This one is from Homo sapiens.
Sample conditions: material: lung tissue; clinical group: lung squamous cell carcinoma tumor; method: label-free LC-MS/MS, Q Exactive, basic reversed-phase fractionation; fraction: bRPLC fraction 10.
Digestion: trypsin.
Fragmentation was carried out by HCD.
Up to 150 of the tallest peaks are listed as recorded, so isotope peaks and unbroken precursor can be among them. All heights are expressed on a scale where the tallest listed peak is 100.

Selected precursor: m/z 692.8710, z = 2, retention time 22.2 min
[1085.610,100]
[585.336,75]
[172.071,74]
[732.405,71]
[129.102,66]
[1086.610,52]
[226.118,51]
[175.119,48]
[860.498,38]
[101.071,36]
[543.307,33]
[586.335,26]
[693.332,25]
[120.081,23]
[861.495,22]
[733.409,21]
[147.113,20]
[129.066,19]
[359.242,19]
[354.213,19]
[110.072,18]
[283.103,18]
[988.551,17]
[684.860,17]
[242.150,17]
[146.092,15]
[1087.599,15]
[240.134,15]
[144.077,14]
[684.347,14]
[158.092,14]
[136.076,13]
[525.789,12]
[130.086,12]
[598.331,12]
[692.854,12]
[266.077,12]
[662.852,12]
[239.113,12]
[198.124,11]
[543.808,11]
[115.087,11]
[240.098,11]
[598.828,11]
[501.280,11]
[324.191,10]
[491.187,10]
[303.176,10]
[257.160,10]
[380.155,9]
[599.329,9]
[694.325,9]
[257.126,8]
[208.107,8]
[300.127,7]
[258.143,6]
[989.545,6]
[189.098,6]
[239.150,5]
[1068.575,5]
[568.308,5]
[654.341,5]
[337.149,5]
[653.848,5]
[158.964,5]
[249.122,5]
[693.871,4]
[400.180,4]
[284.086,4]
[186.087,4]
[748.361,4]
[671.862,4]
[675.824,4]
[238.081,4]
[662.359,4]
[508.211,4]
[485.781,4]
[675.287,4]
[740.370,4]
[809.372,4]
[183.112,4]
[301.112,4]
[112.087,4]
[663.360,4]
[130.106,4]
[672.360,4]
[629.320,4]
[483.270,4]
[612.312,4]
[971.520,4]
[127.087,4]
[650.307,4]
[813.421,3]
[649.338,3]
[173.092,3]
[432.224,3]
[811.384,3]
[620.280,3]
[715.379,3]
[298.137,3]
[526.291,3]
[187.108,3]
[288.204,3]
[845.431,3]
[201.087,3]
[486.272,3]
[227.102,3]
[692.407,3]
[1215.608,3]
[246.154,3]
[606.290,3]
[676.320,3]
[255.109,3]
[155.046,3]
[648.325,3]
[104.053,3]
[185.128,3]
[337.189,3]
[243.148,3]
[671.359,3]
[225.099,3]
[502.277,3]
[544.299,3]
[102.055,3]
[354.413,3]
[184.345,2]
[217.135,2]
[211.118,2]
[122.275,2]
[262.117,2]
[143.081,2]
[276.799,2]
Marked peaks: 175.119 y1 +R | 288.204 y2 +L | 359.242 y3 +A | 585.336 y5 +PE | 732.405 y6 +F | 860.498 y7 +K | 988.551 y8 +Q | 1085.610 y9 +P | 543.307 y9²⁺ | 172.071 b1 +(carb)-Q | 300.127 b2 +Q | 158.092 y1-NH3 | 568.308 y5-NH3 | 715.379 y6-NH3 | 971.520 y8-NH3 | 485.781 y8-H2O²⁺ | 486.272 y8-NH3²⁺ | 1068.575 y9-NH3 | 598.331 y10-H2O²⁺ | 283.103 b2-NH3 | 380.155 b3-NH3 | 508.211 b4-NH3 | 144.077 a1 | 173.092 internal-EA-CO | 185.128 internal-AL | 198.124 internal-QP-CO | 201.087 internal-EA | 226.118 internal-QP | 227.102 internal-PE | 257.160 internal-QK | 298.137 internal-PEA | 354.213 internal-PQK | 501.280 internal-PQKF | 101.071 imm. Q | 102.055 imm. E | 112.087 imm. R-NH3 | 120.081 imm. F | 543.808 y9²⁺ isotope | 586.335 y5 isotope | 598.828 y10-H2O²⁺ isotope | 599.329 y10-H2O²⁺ 2nd isotope | 733.409 y6 isotope | 861.495 y7 isotope | 1086.610 y9 isotope
Peptide call: (carb)-QQPQKFPEALR (prob. 0.99)
Mods: carbamylation on the N-terminus
Molecular formula: C61H97N19O18
Intensity explained: 59%
Stretches of unproven order: P7-E8